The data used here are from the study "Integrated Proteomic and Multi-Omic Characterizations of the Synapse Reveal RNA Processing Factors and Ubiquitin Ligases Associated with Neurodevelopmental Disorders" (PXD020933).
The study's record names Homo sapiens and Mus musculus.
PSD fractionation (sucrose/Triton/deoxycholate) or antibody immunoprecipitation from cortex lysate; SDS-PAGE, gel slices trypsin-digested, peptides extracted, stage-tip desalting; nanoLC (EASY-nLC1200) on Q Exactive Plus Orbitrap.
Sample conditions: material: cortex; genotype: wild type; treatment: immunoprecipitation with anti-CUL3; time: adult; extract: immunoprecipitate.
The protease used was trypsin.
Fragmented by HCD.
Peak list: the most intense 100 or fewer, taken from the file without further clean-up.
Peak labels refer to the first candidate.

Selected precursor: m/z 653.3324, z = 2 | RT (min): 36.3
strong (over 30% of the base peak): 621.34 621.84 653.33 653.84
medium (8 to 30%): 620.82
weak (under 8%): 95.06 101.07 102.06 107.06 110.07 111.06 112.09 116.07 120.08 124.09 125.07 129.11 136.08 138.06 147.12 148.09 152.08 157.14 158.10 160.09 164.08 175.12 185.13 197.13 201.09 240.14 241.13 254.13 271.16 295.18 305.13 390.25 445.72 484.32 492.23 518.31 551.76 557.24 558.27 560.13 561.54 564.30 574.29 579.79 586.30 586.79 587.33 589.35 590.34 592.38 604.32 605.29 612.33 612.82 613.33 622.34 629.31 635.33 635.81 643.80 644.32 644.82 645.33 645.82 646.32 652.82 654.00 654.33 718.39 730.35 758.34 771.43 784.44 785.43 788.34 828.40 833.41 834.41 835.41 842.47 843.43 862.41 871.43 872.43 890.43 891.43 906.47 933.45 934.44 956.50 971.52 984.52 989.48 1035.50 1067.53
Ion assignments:
- 175.12: y1
- 254.13: b2-NH3
- 271.16: b2
- 305.13: y2-NH3
- 484.32: y4-CH4SO
- 621.34: p-CH4SO 2+
- 621.84: p-CH4SO 2+ isotope
- 622.34: p-CH4SO 2+ 2nd isotope
- 629.31: b6
- 644.32: p-H2O 2+
- 644.82: p-NH3 2+
- 645.33: p-NH3 2+ isotope
- 645.82: p-NH3 2+ 2nd isotope
- 646.32: p-NH3 2+ 3rd isotope
- 653.33: p 2+
- 653.84: p 2+ isotope
- 730.35: a7
- 758.34: b7
- 771.43: y7-CH4SO
- 843.43: a8
- 871.43: b8
- 906.47: y8
- 971.52: y9-CH4SO
- 984.52: b9
- 1035.50: y9
Possible sequences:
#1 NREAASELLM(+15.99)R (fairly high)
Modifications: oxidation on M10 | Molecular formula: C52H92N18O19S | Monoisotopic mass: 1304.6507 Da | Precursor error: -0.3 ppm | Intensity explained: 72% | Measured neutral mass: 1304.650 Da | Residues whose order the peaks leave open: N1-R2, A4-S6